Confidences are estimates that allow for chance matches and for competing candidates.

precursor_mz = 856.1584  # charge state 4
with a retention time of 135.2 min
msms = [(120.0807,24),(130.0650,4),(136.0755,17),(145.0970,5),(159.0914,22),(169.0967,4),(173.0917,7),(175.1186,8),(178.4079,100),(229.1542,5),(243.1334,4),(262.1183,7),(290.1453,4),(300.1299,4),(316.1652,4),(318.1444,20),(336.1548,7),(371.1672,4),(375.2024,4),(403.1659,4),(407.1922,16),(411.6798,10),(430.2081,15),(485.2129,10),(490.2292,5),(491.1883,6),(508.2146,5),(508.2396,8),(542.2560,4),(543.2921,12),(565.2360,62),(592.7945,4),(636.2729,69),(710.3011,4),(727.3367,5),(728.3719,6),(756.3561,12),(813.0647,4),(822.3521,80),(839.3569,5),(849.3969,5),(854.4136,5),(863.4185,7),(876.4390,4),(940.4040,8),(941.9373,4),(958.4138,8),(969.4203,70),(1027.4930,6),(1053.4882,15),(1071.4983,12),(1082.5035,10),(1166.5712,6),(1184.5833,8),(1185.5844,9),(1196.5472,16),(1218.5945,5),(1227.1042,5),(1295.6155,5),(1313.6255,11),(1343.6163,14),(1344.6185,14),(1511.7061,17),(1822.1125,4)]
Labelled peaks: 175.1186 y1 +R; 290.1453 y2 +D; 508.2146 y3 +W[Dioxidation]; 565.2360 y4 +G; 636.2729 y5 +A; 822.3521 y6 +W; 411.6798 y6²⁺; 969.4203 y7 +F; 485.2129 y7²⁺; 1082.5035 y8 +L; 1196.5472 y9 +N; 1343.6163 y10 +F; 1511.7061 y12 +PA; 756.3561 y12²⁺; 173.0917 b2 +AT; 336.1548 b3 +Y; 407.1922 b4 +A; 508.2396 b5 +T; 710.3011 b7 +SD; 958.4138 b9 +FT; 1071.4983 b10 +L; 1184.5833 b11 +L; 1313.6255 b12 +E; 491.1883 y3-NH3; 403.1659 y6-NH3²⁺; 318.1444 b3-H2O; 490.2292 b5-H2O; 839.3569 b8-H2O; 940.4040 b9-H2O; 1053.4882 b10-H2O; 1166.5712 b11-H2O; 1295.6155 b12-H2O; 145.0970 a2; 169.0967 PA internal; 243.1334 LE internal; 262.1183 FN internal; 300.1299 NNA internal; 316.1652 PAF internal; 371.1672 NNAA internal; 375.2024 FNL internal; 430.2081 NPAF internal; 543.2921 PAFNL internal; 120.0807 immonium F; 136.0755 immonium Y; 159.0914 immonium W; 1185.5844 b11+i; 1344.6185 y10+i
Peptide matches:
1. ATYATSDFTLLELNNAANPAFNLFWAGW[Dioxidation]DR (probable, 90%)
Modifications: dioxidation on W28 | Molecular formula: C157H221N39O48 | Theoretical neutral mass: 3420.6051 Da | Mass error: -0.2 ppm | Intensity explained: 80% | Order taken from the database: A1-T2, S6-D7, F8-T9, L13-N18, P19-A20

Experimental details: Sample from Homo sapiens. Experimental condition: strain: U2OS; material: cells; genotype: DMXL1-mNeonGreen tagged; extract: anti-mNeonGreen immunoprecipitate, DSSO cross-linked peptides. Proteins were cut into peptides with trypsin. Fragmentation was carried out by HCD, with Orbitrap Fusion Lumos as the instrument.